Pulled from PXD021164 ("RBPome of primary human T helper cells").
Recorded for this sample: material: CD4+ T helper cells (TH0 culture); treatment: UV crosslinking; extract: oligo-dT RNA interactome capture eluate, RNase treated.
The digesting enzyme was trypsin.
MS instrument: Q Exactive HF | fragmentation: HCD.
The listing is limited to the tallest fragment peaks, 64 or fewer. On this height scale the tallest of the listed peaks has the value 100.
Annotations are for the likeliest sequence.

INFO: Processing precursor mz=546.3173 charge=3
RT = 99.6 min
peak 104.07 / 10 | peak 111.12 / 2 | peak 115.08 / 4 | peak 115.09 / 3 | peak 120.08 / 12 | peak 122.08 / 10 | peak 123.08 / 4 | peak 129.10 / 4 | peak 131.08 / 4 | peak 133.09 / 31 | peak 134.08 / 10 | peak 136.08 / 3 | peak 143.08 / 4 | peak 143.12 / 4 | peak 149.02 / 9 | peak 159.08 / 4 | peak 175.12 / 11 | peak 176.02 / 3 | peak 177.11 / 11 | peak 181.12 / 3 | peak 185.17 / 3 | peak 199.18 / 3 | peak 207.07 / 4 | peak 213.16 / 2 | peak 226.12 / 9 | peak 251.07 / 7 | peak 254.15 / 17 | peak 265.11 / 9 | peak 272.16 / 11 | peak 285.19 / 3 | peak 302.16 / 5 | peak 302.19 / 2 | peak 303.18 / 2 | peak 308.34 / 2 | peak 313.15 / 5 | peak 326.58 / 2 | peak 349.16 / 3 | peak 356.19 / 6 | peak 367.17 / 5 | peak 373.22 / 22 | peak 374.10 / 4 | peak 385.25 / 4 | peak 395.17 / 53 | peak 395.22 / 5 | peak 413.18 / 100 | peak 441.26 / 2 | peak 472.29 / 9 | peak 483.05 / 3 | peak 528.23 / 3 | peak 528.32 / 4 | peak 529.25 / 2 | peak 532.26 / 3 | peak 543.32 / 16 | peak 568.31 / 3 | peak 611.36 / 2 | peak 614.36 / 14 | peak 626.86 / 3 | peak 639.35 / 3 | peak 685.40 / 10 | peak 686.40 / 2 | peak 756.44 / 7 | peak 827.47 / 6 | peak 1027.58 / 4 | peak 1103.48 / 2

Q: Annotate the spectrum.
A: 131.08 a_2; 159.08 b_2; 175.12 y_1; 254.15 b_3-H2O; 272.16 b_3; 313.15 int(PQS); 356.19 y_3-NH3; 373.22 y_3; 385.25 b_4; 472.29 y_4; 543.32 y_5; 614.36 y_6; 626.86 y_13++; 685.40 y_7; 756.44 y_8; 827.47 y_9; 1027.58 y_11

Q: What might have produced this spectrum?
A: ASLLPQSLAAAAAVPTR
Assignment confidence: 0.99
Not ruled out: none found

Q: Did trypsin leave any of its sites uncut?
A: Zero missed sites.

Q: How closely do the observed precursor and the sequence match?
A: The calculated m/z comes out at 546.3175, for an error of -0.4 ppm.

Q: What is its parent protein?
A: G-rich sequence factor 1 (GRSF1, Q12849), residues 99 to 115.